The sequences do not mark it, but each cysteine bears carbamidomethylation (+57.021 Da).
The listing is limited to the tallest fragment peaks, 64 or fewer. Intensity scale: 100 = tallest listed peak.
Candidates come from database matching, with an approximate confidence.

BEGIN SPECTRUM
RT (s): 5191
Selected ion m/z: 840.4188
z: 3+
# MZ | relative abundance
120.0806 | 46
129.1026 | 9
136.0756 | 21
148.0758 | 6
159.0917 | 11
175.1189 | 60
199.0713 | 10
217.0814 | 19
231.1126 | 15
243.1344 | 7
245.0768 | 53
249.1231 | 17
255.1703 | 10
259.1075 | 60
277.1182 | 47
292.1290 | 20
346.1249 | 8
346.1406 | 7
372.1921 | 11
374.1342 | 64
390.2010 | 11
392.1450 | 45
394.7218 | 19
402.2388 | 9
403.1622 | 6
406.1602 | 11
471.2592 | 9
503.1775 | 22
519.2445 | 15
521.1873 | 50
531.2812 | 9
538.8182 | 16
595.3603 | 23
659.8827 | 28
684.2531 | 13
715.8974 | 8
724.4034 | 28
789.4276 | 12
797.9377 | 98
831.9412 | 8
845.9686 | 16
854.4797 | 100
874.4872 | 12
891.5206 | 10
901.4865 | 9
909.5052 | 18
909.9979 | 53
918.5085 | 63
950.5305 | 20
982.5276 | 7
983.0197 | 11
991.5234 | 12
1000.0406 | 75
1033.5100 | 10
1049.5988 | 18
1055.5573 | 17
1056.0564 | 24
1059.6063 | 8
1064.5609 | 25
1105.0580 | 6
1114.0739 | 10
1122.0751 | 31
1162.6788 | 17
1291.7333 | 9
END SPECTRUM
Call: [+42.0106]-FTDDYQLFEELGKGAFSVVRR
Conf.: fairly high
Alternatives: none in contention
Modifications: acetylation on the N-terminus
Molecular formula: C115H171N29O35
Calculated monoisotopic mass: 2518.2492 Da
Share of listed intensity explained: 67%
Backbone bonds with an ion: 11 of 20
Protein: Calcium/calmodulin-dependent protein kinase type II subunit gamma (CAMK2G, Q13555)
Location: 10-30
Taxon: Homo sapiens
Observed mass: 2518.235 Da
Ions assigned: F immonium = 120.0806 | Y immonium = 136.0756 | y1+ = 175.1189 | TD-H2O internal = 199.0713 | TD internal = 217.0814 | EL internal = 243.1344 | FE-CO internal = 249.1231 | FE-H2O internal = 259.1075 | FE internal = 277.1182 | YQ internal = 292.1290 | LFE-H2O internal = 372.1921 | LFE internal = 390.2010 | b3+ = 406.1602 | b4-H2O+ = 503.1775 | LFEE internal = 519.2445 | b4+ = 521.1873 | y10++ = 538.8182 | y11++ = 595.3603 | y12++ = 659.8827 | b5+ = 684.2531 | y13-NH3++ = 715.8974 | y13++ = 724.4034 | y14-NH3++ = 789.4276 | y14++ = 797.9377 | y15-NH3++ = 845.9686 | y15++ = 854.4797 | y8-NH3+ = 874.4872 | y8+ = 891.5206 | y16-H2O++ = 909.5052 | y16-NH3++ = 909.9979 | y16++ = 918.5085 | y17-NH3++ = 991.5234 | y17++ = 1000.0406 | y10-NH3+ = 1059.6063

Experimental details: Sample source (organism): Homo sapiens. The sample: clinical group: histologically normal; time: adult; material: frontal cortex; extract: basic reversed-phase peptide fractionation; method: basic reversed-phase fractionation, LTQ Orbitrap Elite; fraction: 11. Protease for the digest: trypsin. Peptide fragmentation: HCD.